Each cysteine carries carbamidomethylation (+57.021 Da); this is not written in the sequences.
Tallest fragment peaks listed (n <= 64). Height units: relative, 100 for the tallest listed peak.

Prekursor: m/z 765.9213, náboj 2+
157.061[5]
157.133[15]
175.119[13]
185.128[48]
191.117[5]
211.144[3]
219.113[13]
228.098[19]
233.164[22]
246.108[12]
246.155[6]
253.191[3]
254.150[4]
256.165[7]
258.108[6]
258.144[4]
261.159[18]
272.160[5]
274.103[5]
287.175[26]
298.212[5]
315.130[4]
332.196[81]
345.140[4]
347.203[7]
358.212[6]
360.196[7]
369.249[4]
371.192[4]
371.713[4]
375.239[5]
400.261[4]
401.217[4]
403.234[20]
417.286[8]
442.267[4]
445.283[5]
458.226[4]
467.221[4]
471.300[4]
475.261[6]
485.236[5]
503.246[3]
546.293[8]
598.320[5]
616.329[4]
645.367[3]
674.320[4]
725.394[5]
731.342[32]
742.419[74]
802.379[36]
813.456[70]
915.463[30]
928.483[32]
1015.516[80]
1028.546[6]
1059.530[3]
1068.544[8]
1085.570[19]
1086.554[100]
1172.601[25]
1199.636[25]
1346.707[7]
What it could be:
#1 IAFLASDAPVAQTAR	highly likely, 90%
Mods: none | Mass error: +5.1 ppm | Explained intensity: 69% | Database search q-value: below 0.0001 | Protein match: NAD kinase (nadK, Q5LPA9) | Organism: Ruegeria pomeroyi | Order not fixed by the main ion series: I1-A2
Labelled peaks:
1086.55: y11
332.20: b3
1015.52: y10
742.42: y7
813.46: y8
185.13: b2
928.48: y9
1199.64: y12
233.16: int(FL-28)
403.23: int(AFLA)
261.16: int(FL)
157.13: a2
219.11: int(AF)
175.12: y1
1068.54: y11-18
417.29: a4
546.29: y5
1346.71: y13
347.20: y3
475.26: y4
246.16: y2
445.28: b4
725.39: y7-17
274.10: int(ASD)
191.12: int(AF-28)
272.16: int(LAS)
345.14: int(ASDA)
371.71: y7^2+
254.15: int(LAS-18)
645.37: y6

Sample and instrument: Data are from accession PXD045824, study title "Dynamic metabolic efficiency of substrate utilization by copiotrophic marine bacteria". Organisms in this study: Alteromonas macleodii and Ruegeria pomeroyi DSS-3. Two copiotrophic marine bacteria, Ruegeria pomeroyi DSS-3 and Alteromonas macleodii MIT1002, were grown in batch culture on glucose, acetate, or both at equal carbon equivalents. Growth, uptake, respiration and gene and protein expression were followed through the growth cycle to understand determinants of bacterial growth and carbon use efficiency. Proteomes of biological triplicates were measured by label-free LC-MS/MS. The sample: strain: DSS-3; material: cells; medium: glucose + acetate. Enzyme: trypsin. Instrument for these spectra: Orbitrap Fusion.